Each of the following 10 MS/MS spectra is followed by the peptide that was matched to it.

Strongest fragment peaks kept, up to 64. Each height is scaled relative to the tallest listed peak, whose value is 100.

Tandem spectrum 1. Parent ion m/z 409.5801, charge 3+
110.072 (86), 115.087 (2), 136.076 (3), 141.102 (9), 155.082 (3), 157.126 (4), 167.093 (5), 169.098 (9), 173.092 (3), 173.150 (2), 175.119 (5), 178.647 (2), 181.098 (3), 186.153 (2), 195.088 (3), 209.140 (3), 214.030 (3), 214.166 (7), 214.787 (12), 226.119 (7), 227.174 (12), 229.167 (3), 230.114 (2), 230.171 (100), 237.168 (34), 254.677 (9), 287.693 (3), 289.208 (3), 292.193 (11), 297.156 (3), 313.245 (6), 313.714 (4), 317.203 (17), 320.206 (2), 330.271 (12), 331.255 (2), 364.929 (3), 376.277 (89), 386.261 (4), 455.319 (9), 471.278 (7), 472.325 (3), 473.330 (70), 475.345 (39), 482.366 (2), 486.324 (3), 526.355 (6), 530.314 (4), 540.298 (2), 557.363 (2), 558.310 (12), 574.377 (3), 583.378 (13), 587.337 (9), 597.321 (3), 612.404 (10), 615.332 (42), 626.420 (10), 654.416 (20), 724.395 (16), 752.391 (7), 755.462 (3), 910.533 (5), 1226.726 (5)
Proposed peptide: [TMT6plex]-SPGSGHVK[TMT6plex], probability 0.99
Labelled peaks: y1 = 376.277 | y2 = 475.345 | y3 = 612.404 | y7 = 910.533 | b1 = 317.203 | b3 = 471.278 | b4 = 558.310 | b5 = 615.332 | b6 = 752.391 | b4-H2O = 540.298 | b5-H2O = 597.321 | a1 = 289.208 | a2 = 386.261 | a4 = 530.314 | a5 = 587.337 | a6 = 724.395 | precursor = 1226.726 | PG internal = 155.082 | GH-CO internal = 167.093 | GH internal = 195.088 | H immonium = 110.072 | whole tag = 230.171

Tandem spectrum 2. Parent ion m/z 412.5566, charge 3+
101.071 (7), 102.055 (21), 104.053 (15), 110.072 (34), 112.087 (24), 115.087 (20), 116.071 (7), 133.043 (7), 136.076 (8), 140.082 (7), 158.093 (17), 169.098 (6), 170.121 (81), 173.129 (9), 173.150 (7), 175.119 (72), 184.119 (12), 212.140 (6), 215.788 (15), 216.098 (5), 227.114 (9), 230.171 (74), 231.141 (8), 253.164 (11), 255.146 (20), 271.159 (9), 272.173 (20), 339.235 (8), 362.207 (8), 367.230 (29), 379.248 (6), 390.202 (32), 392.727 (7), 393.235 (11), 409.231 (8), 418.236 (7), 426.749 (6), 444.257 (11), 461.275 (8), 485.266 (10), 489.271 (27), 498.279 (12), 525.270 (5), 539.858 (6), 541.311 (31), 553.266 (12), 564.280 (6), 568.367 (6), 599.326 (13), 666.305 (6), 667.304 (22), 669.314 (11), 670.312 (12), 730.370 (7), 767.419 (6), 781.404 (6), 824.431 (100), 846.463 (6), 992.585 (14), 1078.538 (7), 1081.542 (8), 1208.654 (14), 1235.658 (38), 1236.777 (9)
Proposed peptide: [TMT6plex]-C[Carbamidomethyl]VMTSRPR, probability 0.95
Labelled peaks: y1 = 175.119 | y2 = 272.173 | y7 = 846.463 | b1 = 390.202 | b2 = 489.271 | y1-NH3 = 158.093 | y2-NH3 = 255.146 | y4-NH3 = 498.279 | y5-NH3 = 599.326 | y6-NH3 = 730.370 | a1 = 362.207 | a2 = 461.275 | precursor = 1235.658 | M immonium = 104.053 | R-NH3 immonium = 112.087 | C(cam) immonium = 133.043 | whole tag = 230.171

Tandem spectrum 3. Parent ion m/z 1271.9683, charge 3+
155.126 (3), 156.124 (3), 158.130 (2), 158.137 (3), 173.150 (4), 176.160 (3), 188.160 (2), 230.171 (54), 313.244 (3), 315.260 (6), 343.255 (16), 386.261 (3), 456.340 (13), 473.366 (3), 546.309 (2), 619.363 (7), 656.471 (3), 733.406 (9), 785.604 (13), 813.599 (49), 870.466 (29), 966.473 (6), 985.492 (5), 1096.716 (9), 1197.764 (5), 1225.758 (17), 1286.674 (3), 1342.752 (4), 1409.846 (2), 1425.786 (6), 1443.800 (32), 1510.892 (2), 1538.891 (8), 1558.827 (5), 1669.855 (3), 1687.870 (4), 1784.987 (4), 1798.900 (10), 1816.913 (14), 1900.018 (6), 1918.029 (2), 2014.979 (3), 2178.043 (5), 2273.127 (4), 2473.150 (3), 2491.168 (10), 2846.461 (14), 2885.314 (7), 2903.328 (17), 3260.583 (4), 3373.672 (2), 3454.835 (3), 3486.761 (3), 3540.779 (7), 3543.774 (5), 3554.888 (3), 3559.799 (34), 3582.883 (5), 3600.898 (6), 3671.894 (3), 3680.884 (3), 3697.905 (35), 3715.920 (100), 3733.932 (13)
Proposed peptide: [TMT6plex]-LLK[TMT6plex]PGEEPSEYT[Phospho]DEEDTK[TMT6plex]DHNK[TMT6plex]QD, probability 0.99
Labelled peaks: y3 = 619.363 | y4 = 733.406 | y5 = 870.466 | y6 = 985.492 | y7 = 1342.752 | y8 = 1443.800 | y9 = 1558.827 | y10 = 1687.870 | y11 = 1816.913 | y12++ = 966.473 | b1 = 343.255 | b2 = 456.340 | b3 = 813.599 | b6 = 1096.716 | b7 = 1225.758 | b9 = 1409.846 | b10 = 1538.891 | b23 = 3680.884 | y8-H2O = 1425.786 | y10-H2O = 1669.855 | y11-H2O = 1798.900 | y13-H3PO4 = 2014.979 | y14-H3PO4 = 2178.043 | y17-H3PO4 = 2491.168 | y21-H3PO4 = 2903.328 | y22-H3PO4 = 3260.583 | y23-H3PO4 = 3373.672 | b12-H3PO4 = 1784.987 | b13-H3PO4 = 1900.018 | b16-H3PO4 = 2273.127 | b19-H3PO4 = 2846.461 | b22-H3PO4 = 3454.835 | b23-H3PO4 = 3582.883 | a1 = 315.260 | a3 = 785.604 | a7 = 1197.764 | a10 = 1510.892 | whole tag = 230.171

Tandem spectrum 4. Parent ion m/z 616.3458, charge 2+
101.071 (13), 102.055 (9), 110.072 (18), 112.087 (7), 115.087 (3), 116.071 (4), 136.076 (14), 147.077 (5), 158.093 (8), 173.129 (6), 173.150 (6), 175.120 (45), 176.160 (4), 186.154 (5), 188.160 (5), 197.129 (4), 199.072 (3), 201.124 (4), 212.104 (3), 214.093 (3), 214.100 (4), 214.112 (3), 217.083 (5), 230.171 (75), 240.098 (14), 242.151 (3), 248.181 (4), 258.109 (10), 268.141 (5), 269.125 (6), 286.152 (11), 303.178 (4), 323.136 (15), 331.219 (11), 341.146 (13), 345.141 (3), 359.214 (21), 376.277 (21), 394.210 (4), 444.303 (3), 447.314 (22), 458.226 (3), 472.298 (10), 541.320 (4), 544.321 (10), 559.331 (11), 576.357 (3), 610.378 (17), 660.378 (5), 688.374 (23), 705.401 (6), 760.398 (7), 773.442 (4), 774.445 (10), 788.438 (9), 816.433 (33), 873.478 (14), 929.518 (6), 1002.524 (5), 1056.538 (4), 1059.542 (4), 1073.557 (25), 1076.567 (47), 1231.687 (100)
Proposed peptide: [TMT6plex]-ELSEQIQR, probability 0.99
Labelled peaks: y1 = 175.120 | y2 = 303.178 | y4 = 544.321 | y6 = 760.398 | y7 = 873.478 | b1 = 359.214 | b2 = 472.298 | b3 = 559.331 | b4 = 688.374 | b5 = 816.433 | b6 = 929.518 | y1-NH3 = 158.093 | y2-NH3 = 286.152 | b3-H2O = 541.320 | a1 = 331.219 | a2 = 444.303 | a4 = 660.378 | a5 = 788.438 | precursor = 1231.687 | SEQ internal = 345.141 | LSEQ internal = 458.226 | Q immonium = 101.071 | E immonium = 102.055 | R-NH3 immonium = 112.087 | whole tag = 230.171

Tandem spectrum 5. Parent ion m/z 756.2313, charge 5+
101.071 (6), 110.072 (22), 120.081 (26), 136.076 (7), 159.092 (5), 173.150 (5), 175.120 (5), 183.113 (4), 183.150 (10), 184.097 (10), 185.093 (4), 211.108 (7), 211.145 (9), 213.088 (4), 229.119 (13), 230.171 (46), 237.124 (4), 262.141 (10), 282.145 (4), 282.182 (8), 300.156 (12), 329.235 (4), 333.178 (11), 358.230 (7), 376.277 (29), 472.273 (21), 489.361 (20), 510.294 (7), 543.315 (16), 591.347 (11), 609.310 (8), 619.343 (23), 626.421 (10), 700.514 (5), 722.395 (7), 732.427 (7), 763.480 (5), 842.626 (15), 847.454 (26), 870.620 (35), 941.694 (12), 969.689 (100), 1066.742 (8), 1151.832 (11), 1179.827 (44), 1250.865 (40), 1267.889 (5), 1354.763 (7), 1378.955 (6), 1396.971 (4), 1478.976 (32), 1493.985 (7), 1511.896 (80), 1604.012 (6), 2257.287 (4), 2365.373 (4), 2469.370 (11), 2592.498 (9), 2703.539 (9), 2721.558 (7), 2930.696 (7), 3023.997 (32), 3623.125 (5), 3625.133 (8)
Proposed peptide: [TMT6plex]-QNFIDPLQNLC[Carbamidomethyl]EK[TMT6plex]DLK[TMT6plex]EIQHHLK[TMT6plex], probability 0.99
Labelled peaks: y1 = 376.277 | y2 = 489.361 | y3 = 626.421 | y4 = 763.480 | y9 = 1604.012 | y13 = 2365.373 | y15 = 2592.498 | y18 = 2930.696 | b1 = 358.230 | b2 = 472.273 | b3 = 619.343 | b4 = 732.427 | b5 = 847.454 | y16-NH3 = 2703.539 | a3 = 591.347 | Q immonium = 101.071 | H immonium = 110.072 | F immonium = 120.081 | whole tag = 230.171

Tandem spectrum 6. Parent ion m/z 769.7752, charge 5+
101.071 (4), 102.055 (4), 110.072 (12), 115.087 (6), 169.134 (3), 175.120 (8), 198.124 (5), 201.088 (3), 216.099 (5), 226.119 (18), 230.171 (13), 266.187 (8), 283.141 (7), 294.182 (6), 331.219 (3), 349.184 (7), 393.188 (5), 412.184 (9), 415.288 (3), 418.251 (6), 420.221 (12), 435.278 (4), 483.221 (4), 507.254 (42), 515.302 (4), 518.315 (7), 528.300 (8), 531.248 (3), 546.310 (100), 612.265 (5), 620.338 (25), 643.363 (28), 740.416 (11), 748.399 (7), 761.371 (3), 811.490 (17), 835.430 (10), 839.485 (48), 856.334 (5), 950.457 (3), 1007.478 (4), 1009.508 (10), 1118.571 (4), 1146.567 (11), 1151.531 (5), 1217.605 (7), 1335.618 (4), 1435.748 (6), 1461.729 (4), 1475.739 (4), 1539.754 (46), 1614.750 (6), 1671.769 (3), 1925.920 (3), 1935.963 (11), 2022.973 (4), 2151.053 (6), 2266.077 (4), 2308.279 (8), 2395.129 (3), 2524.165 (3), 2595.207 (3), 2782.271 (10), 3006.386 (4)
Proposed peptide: [TMT6plex]-TSQPPVPQGEAEEDSQGK[TMT6plex]EGPSGSGDSQLSASSR, probability 0.99
Labelled peaks: y1 = 175.120 | y3 = 349.184 | y4 = 420.221 | y5 = 507.254 | y6 = 620.338 | y7 = 748.399 | y8 = 835.430 | y9 = 950.457 | y10 = 1007.478 | y12 = 1151.531 | y14 = 1335.618 | y18 = 1935.963 | y20 = 2151.053 | y21 = 2266.077 | y22 = 2395.129 | y23 = 2524.165 | y24 = 2595.207 | y28 = 3006.386 | b1 = 331.219 | b2 = 418.251 | b3 = 546.310 | b4 = 643.363 | b5 = 740.416 | b6 = 839.485 | b3-H2O = 528.300 | a3 = 518.315 | a6 = 811.490 | QP-CO internal = 198.124 | EA internal = 201.088 | SQ internal = 216.099 | QP internal = 226.119 | PQG internal = 283.141 | PPV internal = 294.182 | PQGE internal = 412.184 | GK[TMT6plex] internal = 415.288 | PQGEA internal = 483.221 | PQGEAE internal = 612.265 | Q immonium = 101.071 | E immonium = 102.055 | whole tag = 230.171

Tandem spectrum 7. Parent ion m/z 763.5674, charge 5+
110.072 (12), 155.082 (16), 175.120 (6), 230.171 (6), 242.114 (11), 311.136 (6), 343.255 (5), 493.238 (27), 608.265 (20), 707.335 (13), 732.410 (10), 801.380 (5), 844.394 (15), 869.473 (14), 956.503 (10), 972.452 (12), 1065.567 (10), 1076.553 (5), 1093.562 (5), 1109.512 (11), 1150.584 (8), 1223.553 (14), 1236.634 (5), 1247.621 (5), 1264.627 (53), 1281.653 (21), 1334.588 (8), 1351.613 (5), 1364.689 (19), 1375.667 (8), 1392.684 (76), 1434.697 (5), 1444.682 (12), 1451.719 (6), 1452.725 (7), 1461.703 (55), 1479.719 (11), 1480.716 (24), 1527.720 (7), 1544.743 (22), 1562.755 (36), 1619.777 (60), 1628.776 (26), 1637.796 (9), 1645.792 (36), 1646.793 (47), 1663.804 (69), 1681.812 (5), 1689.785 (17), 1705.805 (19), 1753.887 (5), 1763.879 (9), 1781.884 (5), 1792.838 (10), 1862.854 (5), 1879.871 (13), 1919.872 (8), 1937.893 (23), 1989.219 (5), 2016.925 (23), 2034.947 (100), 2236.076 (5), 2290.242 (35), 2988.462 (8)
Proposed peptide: [TMT6plex]-LSGSGTHSHGNQSTTVPGSSSGPLQNHQHVDSSSGR, probability 0.99
Labelled peaks: y1 = 175.120 | y5 = 493.238 | y6 = 608.265 | y7 = 707.335 | y8 = 844.394 | y9 = 972.452 | y10 = 1109.512 | y11 = 1223.553 | y12 = 1351.613 | y16 = 1705.805 | y17 = 1792.838 | y18 = 1879.871 | b1 = 343.255 | b6 = 732.410 | b7 = 869.473 | b8 = 956.503 | b9 = 1093.562 | b10 = 1150.584 | b11 = 1264.627 | b12 = 1392.684 | b13 = 1479.719 | b15 = 1681.812 | y12-NH3 = 1334.588 | y15-NH3++ = 801.380 | y18-NH3 = 1862.854 | y19-NH3 = 1919.872 | y20-NH3 = 2016.925 | b12-NH3 = 1375.667 | b13-H2O = 1461.703 | b14-H2O = 1562.755 | b15-H2O = 1663.804 | a9 = 1065.567 | a11 = 1236.634 | a12 = 1364.689 | a13 = 1451.719 | PG internal = 155.082 | PGS internal = 242.114 | H immonium = 110.072 | whole tag = 230.171 | a13 isotope = 1452.725

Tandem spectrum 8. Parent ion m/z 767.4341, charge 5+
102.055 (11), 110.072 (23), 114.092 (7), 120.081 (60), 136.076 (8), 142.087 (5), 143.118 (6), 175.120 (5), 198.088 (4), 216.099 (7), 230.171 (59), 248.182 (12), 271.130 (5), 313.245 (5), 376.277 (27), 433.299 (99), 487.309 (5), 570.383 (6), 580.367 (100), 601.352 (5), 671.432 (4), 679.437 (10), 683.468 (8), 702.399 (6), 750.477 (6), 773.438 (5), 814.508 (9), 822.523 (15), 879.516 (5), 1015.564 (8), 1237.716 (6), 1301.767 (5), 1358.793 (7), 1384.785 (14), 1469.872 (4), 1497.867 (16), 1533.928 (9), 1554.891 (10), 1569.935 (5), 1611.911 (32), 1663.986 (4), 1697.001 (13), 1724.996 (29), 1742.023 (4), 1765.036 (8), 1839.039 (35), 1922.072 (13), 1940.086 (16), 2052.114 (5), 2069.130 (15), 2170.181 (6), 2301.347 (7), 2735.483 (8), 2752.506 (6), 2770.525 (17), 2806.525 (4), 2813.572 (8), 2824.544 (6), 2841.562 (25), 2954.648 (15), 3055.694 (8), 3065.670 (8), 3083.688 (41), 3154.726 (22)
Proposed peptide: [Acetyl]-VEADRPGK[TMT6plex]LFIGGLNTETNEK[TMT6plex]ALEAVFGK[TMT6plex], probability 0.99
Labelled peaks: y1 = 376.277 | y2 = 433.299 | y3 = 580.367 | y4 = 679.437 | y5 = 750.477 | y6 = 879.516 | y11 = 1663.986 | y12 = 1765.036 | b1 = 142.087 | b2 = 271.130 | b9 = 1237.716 | b10 = 1384.785 | b11 = 1497.867 | b12 = 1554.891 | b13 = 1611.911 | b14 = 1724.996 | b15 = 1839.039 | b16 = 1940.086 | b17 = 2069.130 | b18 = 2170.181 | b21 = 2770.525 | b22 = 2841.562 | b23 = 2954.648 | b24 = 3083.688 | b25 = 3154.726 | b16-H2O = 1922.072 | b17-NH3 = 2052.114 | b21-H2O = 2752.506 | b22-NH3 = 2824.544 | b24-H2O = 3065.670 | a1 = 114.092 | a11 = 1469.872 | a14 = 1697.001 | a22 = 2813.572 | a24 = 3055.694 | NT-H2O internal = 198.088 | NT internal = 216.099 | EK[TMT6plex] internal = 487.309 | NEK[TMT6plex] internal = 601.352 | EK[TMT6plex]AL internal = 671.432 | TNEK[TMT6plex] internal = 702.399 | E immonium = 102.055 | F immonium = 120.081 | whole tag = 230.171

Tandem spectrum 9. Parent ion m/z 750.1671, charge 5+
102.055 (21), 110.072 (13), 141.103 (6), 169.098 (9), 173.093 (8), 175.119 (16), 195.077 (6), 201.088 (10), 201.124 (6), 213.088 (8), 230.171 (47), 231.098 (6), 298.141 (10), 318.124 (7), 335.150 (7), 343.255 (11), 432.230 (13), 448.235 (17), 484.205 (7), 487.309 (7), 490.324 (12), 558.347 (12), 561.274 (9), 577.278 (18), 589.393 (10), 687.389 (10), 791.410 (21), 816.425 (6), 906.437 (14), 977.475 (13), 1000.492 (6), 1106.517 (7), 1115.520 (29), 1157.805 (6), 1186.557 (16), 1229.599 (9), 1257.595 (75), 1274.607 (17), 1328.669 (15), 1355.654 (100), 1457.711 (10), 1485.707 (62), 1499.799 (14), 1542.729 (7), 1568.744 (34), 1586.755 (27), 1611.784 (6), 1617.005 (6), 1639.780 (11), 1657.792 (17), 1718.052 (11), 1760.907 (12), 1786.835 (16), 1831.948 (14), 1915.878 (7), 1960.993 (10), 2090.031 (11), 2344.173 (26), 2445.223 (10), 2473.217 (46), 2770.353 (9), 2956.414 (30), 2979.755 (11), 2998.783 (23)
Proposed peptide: [TMT6plex]-SDEPARDDAAVETAEEAK[TMT6plex]EPAEADITELC[Carbamidomethyl]R, probability 0.99
Labelled peaks: y1 = 175.119 | y2 = 335.150 | y3 = 448.235 | y4 = 577.278 | y6 = 791.410 | y7 = 906.437 | y8 = 977.475 | y9 = 1106.517 | y11 = 1274.607 | y13 = 1760.907 | y14 = 1831.948 | y15 = 1960.993 | y16 = 2090.031 | b2 = 432.230 | b3 = 561.274 | b7 = 1000.492 | b8 = 1115.520 | b9 = 1186.557 | b10 = 1257.595 | b12 = 1485.707 | b13 = 1586.755 | b14 = 1657.792 | b15 = 1786.835 | b16 = 1915.878 | b18 = 2344.173 | b19 = 2473.217 | b22 = 2770.353 | b24 = 2956.414 | y2-NH3 = 318.124 | b13-H2O = 1568.744 | b14-H2O = 1639.780 | a10 = 1229.599 | a12 = 1457.711 | a19 = 2445.223 | PA-CO internal = 141.103 | PA internal = 169.098 | TA internal = 173.093 | AE internal = 201.088 | ET-H2O internal = 213.088 | ET internal = 231.098 | EPA internal = 298.141 | PAEAD internal = 484.205 | K[TMT6plex]E internal = 487.309 | EAK[TMT6plex] internal = 558.347 | EEAK[TMT6plex] internal = 687.389 | E immonium = 102.055 | whole tag = 230.171

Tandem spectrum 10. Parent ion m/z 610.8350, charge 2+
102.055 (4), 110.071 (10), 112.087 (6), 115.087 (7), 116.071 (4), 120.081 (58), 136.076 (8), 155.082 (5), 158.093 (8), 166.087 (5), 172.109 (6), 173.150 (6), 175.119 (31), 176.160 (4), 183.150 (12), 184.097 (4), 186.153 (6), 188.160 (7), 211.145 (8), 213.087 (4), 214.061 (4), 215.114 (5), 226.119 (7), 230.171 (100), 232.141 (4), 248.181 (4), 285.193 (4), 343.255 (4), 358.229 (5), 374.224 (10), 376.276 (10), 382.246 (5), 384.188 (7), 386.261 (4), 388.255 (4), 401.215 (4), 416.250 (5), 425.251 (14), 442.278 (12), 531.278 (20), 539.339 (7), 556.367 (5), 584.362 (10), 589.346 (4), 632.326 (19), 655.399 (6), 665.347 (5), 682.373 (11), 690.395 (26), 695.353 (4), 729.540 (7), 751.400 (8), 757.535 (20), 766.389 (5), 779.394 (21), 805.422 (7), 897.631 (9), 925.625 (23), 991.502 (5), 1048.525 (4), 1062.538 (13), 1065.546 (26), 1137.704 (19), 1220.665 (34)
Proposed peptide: [TMT6plex]-WDTFPLGR, probability 0.99
Labelled peaks: y1 = 175.119 | y2 = 232.141 | y4 = 442.278 | y5 = 589.346 | y6 = 690.395 | y7 = 805.422 | b1 = 416.250 | b2 = 531.278 | b3 = 632.326 | b4 = 779.394 | y1-NH3 = 158.093 | y2-NH3 = 215.114 | y4-NH3 = 425.251 | a1 = 388.255 | a4 = 751.400 | precursor = 1220.665 | R-NH3 immonium = 112.087 | F immonium = 120.081 | whole tag = 230.171

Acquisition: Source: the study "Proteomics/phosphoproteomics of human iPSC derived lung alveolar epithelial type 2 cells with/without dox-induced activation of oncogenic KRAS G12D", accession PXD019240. The sample comes from Homo sapiens. Peptides were generated by digestion with trypsin. Spectra were acquired on Q Exactive HF-X. Multiply charged fragments may be listed at their singly charged m/z, since the data were charge-deconvoluted.